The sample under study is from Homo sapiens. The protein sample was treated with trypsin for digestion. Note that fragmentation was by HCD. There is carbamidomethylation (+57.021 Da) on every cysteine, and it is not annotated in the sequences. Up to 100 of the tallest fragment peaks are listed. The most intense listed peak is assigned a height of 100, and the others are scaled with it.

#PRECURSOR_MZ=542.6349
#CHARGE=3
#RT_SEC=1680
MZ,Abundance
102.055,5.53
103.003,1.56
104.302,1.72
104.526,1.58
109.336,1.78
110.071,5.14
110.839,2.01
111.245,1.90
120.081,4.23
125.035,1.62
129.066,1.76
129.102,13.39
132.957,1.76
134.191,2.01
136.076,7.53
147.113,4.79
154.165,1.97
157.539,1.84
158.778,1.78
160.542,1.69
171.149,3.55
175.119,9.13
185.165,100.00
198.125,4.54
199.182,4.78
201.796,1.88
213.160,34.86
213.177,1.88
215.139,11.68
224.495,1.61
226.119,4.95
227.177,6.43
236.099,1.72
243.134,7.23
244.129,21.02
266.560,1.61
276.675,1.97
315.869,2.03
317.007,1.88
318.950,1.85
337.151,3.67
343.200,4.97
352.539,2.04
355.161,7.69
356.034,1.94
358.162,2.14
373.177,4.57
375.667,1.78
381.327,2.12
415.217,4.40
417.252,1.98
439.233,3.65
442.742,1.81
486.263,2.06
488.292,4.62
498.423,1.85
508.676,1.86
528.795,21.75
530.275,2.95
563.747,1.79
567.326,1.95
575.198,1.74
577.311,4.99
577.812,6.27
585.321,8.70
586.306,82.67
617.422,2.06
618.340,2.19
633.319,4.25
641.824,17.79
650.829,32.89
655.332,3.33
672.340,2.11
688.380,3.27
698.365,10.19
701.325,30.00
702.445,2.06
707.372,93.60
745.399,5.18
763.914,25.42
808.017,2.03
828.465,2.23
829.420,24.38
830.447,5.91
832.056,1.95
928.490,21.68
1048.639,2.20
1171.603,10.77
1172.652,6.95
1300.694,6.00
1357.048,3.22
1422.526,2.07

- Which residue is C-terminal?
  Residue: arginine (R).

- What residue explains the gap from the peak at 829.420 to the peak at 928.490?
  Difference 99.070, in line with valine (V) (residue mass 99.068).

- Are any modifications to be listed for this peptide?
  Yes. Reportable: deamidation on N9.

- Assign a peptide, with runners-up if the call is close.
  {"VILEDKVKN(deam)FYTR": "firm, 99%"}

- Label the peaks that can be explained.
  175.119: y1
439.233: y3
701.325: y5
829.420: y6
415.217: y6 2+
928.490: y7
528.795: y8 2+
1171.603: y9
650.829: y10 2+
707.372: y11 2+
763.914: y12 2+
213.160: b2
641.824: y10-H2O 2+
698.365: y11-H2O 2+
185.165: a2
199.182: int. IL-CO
215.139: int. LE-CO
227.177: int. IL
243.134: int. LE
244.129: int. DK
343.200: int. DKV
358.162: int. LED
102.055: imm(E)
120.081: imm(F)
136.076: imm(Y)